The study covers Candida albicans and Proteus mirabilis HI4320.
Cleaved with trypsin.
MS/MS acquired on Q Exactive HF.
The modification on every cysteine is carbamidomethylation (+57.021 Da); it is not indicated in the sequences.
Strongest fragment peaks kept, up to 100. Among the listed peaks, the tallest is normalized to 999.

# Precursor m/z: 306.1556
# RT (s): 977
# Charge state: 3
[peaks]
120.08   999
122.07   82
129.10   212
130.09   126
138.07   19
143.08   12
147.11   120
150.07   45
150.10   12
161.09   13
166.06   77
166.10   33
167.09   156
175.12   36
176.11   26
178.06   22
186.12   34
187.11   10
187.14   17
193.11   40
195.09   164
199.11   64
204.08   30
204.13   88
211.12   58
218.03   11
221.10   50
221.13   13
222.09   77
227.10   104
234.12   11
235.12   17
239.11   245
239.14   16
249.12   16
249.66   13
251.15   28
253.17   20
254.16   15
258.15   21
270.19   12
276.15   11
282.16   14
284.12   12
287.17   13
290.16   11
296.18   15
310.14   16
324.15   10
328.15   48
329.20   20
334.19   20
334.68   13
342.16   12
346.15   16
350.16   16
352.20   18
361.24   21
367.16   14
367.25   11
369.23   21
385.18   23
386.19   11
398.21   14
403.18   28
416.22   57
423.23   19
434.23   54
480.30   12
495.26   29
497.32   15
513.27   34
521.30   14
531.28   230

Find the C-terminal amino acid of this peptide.
K (lysine).

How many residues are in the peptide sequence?
Number of residues: 8.

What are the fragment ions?
y1 at 147.11; y2 at 204.13; y4 at 434.23; y5 at 531.28; y6++ at 334.68; b2 at 249.12; b3 at 386.19; y1-H2O at 129.10; y1-NH3 at 130.09; y2-H2O at 186.12; y2-NH3 at 187.11; y3-H2O at 287.17; y4-H2O at 416.22; y5-H2O at 513.27; a2 at 221.13; internal-PE-CO at 199.11; internal-TH-CO at 211.12; internal-TH-H2O at 221.10; internal-PE at 227.10; internal-HP at 235.12; internal-TH at 239.11; internal-PET-H2O at 310.14; internal-PET at 328.15; internal-PETG at 385.18; immonium F at 120.08

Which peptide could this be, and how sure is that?
FTHPETGK, probability 99%

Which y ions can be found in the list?
y1, y2, y4, y5 and y6.

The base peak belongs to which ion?
The signal at m/z 120.08 corresponds to immonium F, namely the immonium ion of phenylalanine.